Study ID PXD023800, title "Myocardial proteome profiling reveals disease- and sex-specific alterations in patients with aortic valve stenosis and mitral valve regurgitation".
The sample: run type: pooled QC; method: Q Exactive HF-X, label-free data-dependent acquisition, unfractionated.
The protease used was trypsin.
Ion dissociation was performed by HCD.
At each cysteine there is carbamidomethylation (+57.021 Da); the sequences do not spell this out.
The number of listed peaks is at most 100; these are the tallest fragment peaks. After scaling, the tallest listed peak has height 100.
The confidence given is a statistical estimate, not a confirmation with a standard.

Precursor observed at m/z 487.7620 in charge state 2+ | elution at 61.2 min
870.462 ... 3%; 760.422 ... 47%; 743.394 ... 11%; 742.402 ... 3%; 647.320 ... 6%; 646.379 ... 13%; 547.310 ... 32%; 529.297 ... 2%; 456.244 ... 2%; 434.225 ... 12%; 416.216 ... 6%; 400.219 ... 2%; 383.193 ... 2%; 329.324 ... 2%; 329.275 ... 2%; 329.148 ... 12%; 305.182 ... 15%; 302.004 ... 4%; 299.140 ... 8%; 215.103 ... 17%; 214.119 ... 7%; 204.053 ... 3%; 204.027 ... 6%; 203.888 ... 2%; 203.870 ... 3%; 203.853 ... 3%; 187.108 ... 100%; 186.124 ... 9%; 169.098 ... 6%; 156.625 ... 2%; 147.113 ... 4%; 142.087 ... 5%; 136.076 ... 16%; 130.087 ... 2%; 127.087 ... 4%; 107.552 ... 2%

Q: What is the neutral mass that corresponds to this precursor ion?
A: Take the m/z, subtract 1.00728, multiply what remains by 2, and you get 973.509 Da.

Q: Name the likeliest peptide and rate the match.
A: DVNVIEGTK
P(correct): 99%
Other contenders: none

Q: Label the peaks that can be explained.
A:
y1: 147.113
y3: 305.182
y4: 434.225
y5: 547.310
y6: 646.379
y7: 760.422
b2: 215.103
b3: 329.148
y1-NH3: 130.087
y4-H2O: 416.216
y5-H2O: 529.297
y7-NH3: 743.394
a2: 187.108
int(VN-CO): 186.124
int(VN): 214.119
int(NVIE): 456.244

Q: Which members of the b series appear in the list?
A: b2 and b3.

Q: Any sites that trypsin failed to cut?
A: No missed cleavages.